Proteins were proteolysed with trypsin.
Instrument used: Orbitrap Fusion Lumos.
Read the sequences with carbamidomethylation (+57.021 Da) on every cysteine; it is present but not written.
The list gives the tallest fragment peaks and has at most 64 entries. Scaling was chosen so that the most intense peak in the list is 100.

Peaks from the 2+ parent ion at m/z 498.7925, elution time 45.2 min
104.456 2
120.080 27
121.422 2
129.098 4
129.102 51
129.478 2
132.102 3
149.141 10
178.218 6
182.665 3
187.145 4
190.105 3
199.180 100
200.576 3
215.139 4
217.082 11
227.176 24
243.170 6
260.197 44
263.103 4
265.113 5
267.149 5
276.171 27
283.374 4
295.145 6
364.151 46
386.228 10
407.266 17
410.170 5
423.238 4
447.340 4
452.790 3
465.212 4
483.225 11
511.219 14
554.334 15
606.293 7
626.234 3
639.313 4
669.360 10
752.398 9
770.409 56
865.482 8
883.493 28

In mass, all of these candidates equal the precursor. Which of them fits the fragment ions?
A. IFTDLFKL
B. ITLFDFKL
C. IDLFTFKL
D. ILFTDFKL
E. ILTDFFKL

(E)

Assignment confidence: 0.99
Fragment ions: 132.102: y(1) | 260.197: y(2) | 407.266: y(3) | 554.334: y(4) | 669.360: y(5) | 770.409: y(6) | 883.493: y(7) | 227.176: b(2) | 865.482: b(7) | 243.170: y(2)-NH3 | 752.398: y(6)-H2O | 199.180: a(2) | 187.145: internal LT-CO | 215.139: internal LT | 217.082: internal TD | 263.103: internal DF | 267.149: internal FF-CO | 276.171: internal FK | 295.145: internal FF | 364.151: internal TDF | 410.170: internal DFF | 423.238: internal FFK | 511.219: internal TDFF | 120.080: immonium F